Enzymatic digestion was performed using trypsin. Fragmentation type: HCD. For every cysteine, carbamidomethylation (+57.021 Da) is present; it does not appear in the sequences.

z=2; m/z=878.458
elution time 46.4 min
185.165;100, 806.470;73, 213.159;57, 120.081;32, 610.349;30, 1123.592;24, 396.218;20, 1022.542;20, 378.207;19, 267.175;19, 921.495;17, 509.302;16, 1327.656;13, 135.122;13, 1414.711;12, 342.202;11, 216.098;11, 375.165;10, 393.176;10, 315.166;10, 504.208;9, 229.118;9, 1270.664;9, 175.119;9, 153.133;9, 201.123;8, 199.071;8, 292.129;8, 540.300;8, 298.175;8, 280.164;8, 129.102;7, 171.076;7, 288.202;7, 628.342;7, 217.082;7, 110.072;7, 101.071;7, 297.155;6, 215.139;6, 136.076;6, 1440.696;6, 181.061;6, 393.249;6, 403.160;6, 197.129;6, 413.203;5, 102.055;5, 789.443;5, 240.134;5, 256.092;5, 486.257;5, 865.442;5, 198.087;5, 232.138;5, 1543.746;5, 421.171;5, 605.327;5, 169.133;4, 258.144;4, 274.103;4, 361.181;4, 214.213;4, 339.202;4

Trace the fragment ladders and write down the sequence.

The neutral mass is 1754.901 Da for the 2+ precursor at m/z 878.458.

The y series is read from the C-terminus and starts from water plus a proton (19.018):
y1 153.133: +134.115 = K(+6.02)
y2 267.175: +114.042 = N
y3 396.218: +129.043 = E
y4 509.302: +113.084 = L/I
y5 610.349: +101.047 = T
y7 806.470: +196.121 = a gap that could be P + V
y8 921.495: +115.025 = D
y9 1022.542: +101.047 = T
y10 1123.592: +101.050 = T
y11 1270.664: +147.072 = F
y13 1414.711: +144.047 = a gap that could be G + S
y14 1543.746: +129.035 = E
Going from the last y ion to the whole peptide (MH+): 212.16 = a gap that could be L/I + V

b fragments, read from the N-terminus, starting with one proton (1.007):
b2 213.159: +212.152 = a gap that could be L/I + V
b3 342.202: +129.043 = E
b5 486.257: +144.055 = a gap that could be G + S

Partial sequence: <212.152>E<144.055>FTTD<196.121>TLENK[Label:13C(6)]. L is written for L/I.

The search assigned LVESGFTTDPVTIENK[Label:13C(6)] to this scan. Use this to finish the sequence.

212.152 = LV (calculated 212.152)
144.055 = SG (calculated 144.053)
196.121 = PV (calculated 196.121)
Calculated mass 1754.903 Da; observed 1754.901 Da.

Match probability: 99%
Fragment annotation: 102.055 (E immonium) | 120.081 (F immonium) | 135.122 (y1-H2O) | 153.133 (y1) | 169.133 (internal PV-CO) | 185.165 (a2) | 197.129 (internal PV) | 199.071 (internal ES-H2O) | 201.123 (internal VT) | 213.159 (b2) | 215.139 (internal TI) | 217.082 (internal ES) | 229.118 (internal VE) | 256.092 (internal ESG-H2O) | 267.175 (y2) | 274.103 (internal ESG) | 280.164 (internal PVT-H2O) | 292.129 (internal SGF) | 298.175 (internal PVT) | 342.202 (b3) | 378.207 (y3-H2O) | 393.176 (internal SGFT) | 396.218 (y3) | 413.203 (internal TDPV) | 421.171 (internal ESGF) | 486.257 (b5) | 509.302 (y4) | 540.300 (internal PVTIE) | 610.349 (y5) | 789.443 (y7-NH3) | 806.470 (y7) | 921.495 (y8) | 1022.542 (y9) | 1123.592 (y10) | 1270.664 (y11) | 1414.711 (y13) | 1543.746 (y14)